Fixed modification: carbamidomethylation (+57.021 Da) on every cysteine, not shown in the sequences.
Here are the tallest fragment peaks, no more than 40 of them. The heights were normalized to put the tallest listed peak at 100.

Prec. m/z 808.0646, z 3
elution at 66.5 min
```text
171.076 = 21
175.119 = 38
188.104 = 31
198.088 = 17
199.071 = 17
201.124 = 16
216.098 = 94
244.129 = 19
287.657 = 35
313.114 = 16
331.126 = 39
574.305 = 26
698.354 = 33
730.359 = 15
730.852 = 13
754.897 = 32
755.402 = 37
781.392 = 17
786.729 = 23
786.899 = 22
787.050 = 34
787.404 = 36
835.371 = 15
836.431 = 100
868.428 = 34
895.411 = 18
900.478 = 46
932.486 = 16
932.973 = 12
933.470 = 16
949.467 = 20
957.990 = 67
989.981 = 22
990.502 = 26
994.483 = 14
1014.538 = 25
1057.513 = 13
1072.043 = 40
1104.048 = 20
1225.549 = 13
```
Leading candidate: NTDIDKYIYLM[Oxidation]ALYDRNER (almost certain)
Molecular formula: C106H164N28O35S; Precursor error: +3.5 ppm; Bond coverage: 9 of 18; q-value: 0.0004; From protein: Malic enzyme N-terminal domain-containing protein (DPMN_050876, A0A9D4CID9); Residues: 29-47; Taxon: Dreissena polymorpha
Ion assignments: 836.431 is y13-CH4SO^2+, 216.098 is b2, 957.990 is y15-CH4SO^2+, 900.478 is y14-CH4SO^2+, 1072.043 is y17-CH4SO^2+, 331.126 is b3, 175.119 is y1, 755.402 is y12-CH4SO^2+ isotope, 787.404 is y12^2+ isotope, 287.657 is y4^2+, 868.428 is y13^2+, 698.354 is y11-CH4SO^2+, 754.897 is y12-CH4SO^2+, 188.104 is a2, 574.305 is y4, 786.729 is precursor-CH4SO^3+, 786.899 is y12^2+, 989.981 is y15^2+, 1104.048 is y17^2+, 244.129 is internal DK, 199.071 is b2-NH3, 198.088 is b2-H2O, 313.114 is b3-H2O, 932.486 is y14^2+, 730.359 is y11^2+, 835.371 is y6-NH3, 994.483 is b16-NH3^2+

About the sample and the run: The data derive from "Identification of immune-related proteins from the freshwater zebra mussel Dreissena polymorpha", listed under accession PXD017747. Organism: Dreissena polymorpha. Proteins were digested with trypsin. Mass spectrometer: Q Exactive HF.